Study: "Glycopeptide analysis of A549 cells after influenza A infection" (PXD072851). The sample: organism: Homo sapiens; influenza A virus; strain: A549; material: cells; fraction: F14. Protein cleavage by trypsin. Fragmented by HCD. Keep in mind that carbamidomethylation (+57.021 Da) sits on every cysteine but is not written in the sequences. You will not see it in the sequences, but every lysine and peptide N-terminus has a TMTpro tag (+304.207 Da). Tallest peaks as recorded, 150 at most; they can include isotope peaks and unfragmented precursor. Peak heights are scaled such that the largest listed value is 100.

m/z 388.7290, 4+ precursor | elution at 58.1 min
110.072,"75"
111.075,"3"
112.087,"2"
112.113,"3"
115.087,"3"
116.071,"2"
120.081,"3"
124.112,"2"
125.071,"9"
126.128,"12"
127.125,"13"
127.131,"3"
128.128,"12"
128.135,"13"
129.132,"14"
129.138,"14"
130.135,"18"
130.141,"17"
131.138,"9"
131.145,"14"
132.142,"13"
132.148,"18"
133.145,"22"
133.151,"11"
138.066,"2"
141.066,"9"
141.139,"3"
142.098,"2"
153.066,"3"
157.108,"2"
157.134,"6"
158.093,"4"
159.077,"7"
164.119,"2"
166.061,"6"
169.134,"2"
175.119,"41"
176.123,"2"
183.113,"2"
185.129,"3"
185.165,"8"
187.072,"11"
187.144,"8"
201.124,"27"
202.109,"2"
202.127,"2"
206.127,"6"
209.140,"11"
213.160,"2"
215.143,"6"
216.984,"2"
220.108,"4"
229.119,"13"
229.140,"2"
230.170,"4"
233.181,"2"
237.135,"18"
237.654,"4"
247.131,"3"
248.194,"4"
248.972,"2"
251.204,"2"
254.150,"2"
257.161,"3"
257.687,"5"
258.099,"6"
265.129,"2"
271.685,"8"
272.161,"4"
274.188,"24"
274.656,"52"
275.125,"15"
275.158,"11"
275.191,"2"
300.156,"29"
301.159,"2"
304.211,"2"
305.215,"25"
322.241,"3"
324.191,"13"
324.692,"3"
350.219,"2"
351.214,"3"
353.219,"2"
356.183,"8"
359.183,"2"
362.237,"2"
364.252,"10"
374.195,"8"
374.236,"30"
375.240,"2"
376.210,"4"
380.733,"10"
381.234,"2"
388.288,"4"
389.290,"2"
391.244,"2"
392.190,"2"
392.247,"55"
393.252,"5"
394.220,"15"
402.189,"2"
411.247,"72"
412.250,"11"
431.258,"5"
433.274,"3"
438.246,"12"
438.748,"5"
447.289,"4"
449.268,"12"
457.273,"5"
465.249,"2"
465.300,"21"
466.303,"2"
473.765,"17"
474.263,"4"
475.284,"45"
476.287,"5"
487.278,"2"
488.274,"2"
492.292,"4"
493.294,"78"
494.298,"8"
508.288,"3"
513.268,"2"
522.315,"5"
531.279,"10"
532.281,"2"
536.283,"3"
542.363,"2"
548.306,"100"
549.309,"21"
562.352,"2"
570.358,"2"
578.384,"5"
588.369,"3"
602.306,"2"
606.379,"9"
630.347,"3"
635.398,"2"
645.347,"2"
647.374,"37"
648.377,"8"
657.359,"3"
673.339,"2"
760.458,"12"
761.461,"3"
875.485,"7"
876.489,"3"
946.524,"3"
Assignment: STLADLVHHVR (firm, 99%)
Mods: only the fixed ones
Molecular formula: C62[13C]7H115N19[15N]2O19
Calculated mass: 1550.8854 Da
Intensity explained: 83%
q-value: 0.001
What each peak is:
imm(H) 110.072
imm(H) iso1 111.075
imm(R-NH3) 112.087
tag reporter 126.128
tag reporter 127.125
tag reporter 127.131
tag reporter 128.128
tag reporter 128.135
tag reporter 129.132
tag reporter 129.138
tag reporter 130.135
tag reporter 130.141
tag reporter 131.138
tag reporter 131.145
tag reporter 132.142
tag reporter 132.148
tag reporter 133.145
tag reporter 133.151
y1-H2O 157.108
int. LA-CO 157.134
y1-NH3 158.093
int. AD-CO 159.077
y1 175.119
y1 iso1 176.123
int. LA 185.129
int. LV-CO 185.165
int. AD 187.072
int. DL-CO 201.124
int. DL-CO iso1 202.127
y3(2+) 206.127
int. VH-CO 209.140
int. LV 213.160
int. DL 229.119
int. VH 237.135
int. HH-CO 247.131
y2-NH3 257.161
y2 274.188
y4(2+) 274.656
int. HH 275.125
y4(2+) iso1 275.158
int. LAD 300.156
int. LAD iso1 301.159
intact tag 305.215
y5(2+) 324.191
y5(2+) iso1 324.692
int. LVH 350.219
a1 364.252
int. VHH 374.195
y6(2+) 380.733
y6(2+) iso1 381.234
b1 392.247
b1 iso1 393.252
y3-NH3 394.220
y3 411.247
y3 iso1 412.250
y7(2+) 438.246
y7(2+) iso1 438.748
y8-NH3(2+) 465.249
a2 465.300
a2 iso1 466.303
y8(2+) 473.765
y8(2+) iso1 474.263
b2-H2O 475.284
b2-H2O iso1 476.287
int. LVHH 487.278
b2 493.294
b2 iso1 494.298
y4-NH3 531.279
y4-NH3 iso1 532.281
y4 548.306
y4 iso1 549.309
a3 578.384
b3-H2O 588.369
b3 606.379
y5-NH3 630.347
y5 647.374
y5 iso1 648.377
y6 760.458
y6 iso1 761.461
y7 875.485
y7 iso1 876.489
y8 946.524